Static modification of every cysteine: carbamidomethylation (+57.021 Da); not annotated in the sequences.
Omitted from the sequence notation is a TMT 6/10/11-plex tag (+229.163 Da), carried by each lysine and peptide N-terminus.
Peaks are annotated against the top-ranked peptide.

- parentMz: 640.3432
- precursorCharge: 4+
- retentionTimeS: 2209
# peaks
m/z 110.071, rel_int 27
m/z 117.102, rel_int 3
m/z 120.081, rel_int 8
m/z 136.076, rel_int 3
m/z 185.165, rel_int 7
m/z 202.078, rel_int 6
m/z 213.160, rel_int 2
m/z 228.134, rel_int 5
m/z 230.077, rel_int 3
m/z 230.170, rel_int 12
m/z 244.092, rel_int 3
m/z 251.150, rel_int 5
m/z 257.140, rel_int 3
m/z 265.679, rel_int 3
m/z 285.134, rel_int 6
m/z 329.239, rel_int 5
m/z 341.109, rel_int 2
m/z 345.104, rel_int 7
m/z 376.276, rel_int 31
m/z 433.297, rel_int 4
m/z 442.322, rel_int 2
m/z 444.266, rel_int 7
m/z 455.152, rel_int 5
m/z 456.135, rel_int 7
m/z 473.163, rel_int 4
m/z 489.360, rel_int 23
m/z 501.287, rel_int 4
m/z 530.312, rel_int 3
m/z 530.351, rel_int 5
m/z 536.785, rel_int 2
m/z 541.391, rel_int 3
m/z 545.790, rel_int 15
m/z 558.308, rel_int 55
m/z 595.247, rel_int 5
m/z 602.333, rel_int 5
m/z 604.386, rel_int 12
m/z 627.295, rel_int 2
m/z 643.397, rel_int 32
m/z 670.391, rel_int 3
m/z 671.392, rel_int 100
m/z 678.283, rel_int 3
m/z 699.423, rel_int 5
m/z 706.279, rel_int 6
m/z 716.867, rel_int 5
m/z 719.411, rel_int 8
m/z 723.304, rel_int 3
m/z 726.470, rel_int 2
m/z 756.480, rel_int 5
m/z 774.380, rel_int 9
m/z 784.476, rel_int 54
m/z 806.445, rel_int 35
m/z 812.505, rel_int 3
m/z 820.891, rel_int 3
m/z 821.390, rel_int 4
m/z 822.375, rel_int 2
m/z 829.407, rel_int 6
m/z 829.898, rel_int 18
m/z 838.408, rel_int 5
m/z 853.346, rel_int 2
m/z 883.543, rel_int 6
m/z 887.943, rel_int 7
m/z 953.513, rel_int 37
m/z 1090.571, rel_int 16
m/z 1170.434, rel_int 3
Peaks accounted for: y1 +K (376.276), y2 +I (489.360), y3 +D (604.386), y4 +D (719.411), y5 +S (806.445), y6 +F (953.513), y7 +H (1090.571), y7 2+ (545.790), y8 2+ +L (602.333), y10 2+ +ND (716.867), y11 2+ +D (774.380), y12 2+ +Q (838.408), y13 2+ +V (887.943), b1 +V (329.239), b2 +D (444.266), b3 +G (501.287), b4 +G (558.308), b5 +I (671.392), b6 +L (784.476), b7 +V (883.543), y7-H2O 2+ (536.785), y12-H2O 2+ (829.407), y12-NH3 2+ (829.898), a4 (530.312), a5 (643.397), a6 (756.480), internal LV-CO (185.165), internal LV (213.160), internal VQ (228.134), internal DN (230.077), internal QD (244.092), internal LH (251.150), internal HF-CO (257.140), internal HF (285.134), internal DND (345.104), internal QDND (473.163), imm H (110.071), imm F (120.081), whole tag (230.170)
Candidate sequences:
* VDGGILVQDNDLHFSDDIK (almost certain, 99%)
Elemental formula: C107[13C]8H182N26[15N]2O37
Calculated monoisotopic mass: 2557.3430 Da
Precursor error: +0.3 ppm
Share of listed intensity explained: 87%
Precursor neutral mass: 2557.344 Da

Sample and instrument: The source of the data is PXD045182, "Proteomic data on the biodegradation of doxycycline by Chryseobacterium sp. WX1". The sample originates from Chryseobacterium sp. P567. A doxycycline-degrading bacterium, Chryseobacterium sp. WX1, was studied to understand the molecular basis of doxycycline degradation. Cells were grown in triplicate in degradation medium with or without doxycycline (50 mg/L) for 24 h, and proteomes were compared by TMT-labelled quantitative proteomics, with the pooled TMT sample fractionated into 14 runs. Recorded for this sample: strain: WX1; material: cells; time: 24 h; medium: doxycycline degradation medium. The proteins had been digested by trypsin. Spectra were recorded on Orbitrap Exploris 480 using HCD fragmentation.